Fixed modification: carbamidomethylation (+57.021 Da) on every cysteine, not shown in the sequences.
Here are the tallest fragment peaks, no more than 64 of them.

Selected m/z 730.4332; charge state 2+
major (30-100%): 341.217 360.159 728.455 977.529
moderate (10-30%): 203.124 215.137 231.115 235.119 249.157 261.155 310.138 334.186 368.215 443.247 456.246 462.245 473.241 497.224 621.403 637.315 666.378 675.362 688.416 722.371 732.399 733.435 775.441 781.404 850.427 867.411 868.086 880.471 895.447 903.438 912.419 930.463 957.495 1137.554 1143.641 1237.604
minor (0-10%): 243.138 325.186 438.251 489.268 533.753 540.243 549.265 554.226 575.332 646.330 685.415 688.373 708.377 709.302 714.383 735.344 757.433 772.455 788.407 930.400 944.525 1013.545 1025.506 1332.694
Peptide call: [Delta:H(2)C(2)]-HAVQLLSPASIVAK
Confidence: doubtful
Ion assignments: {"b7": 775.441, "b11": 1143.641, "b2": 235.119, "b6": 688.416, "b3": 334.186, "b4": 462.245, "b5": 575.332, "y7": 685.415, "b7-H2O": 757.433, "b10-NH3": 1013.545, "y8": 772.455}

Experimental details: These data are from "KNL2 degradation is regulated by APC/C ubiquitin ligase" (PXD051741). Species sampled: Arabidopsis thaliana. The proteins underwent trypsin digestion. Note that the instrument was maXis.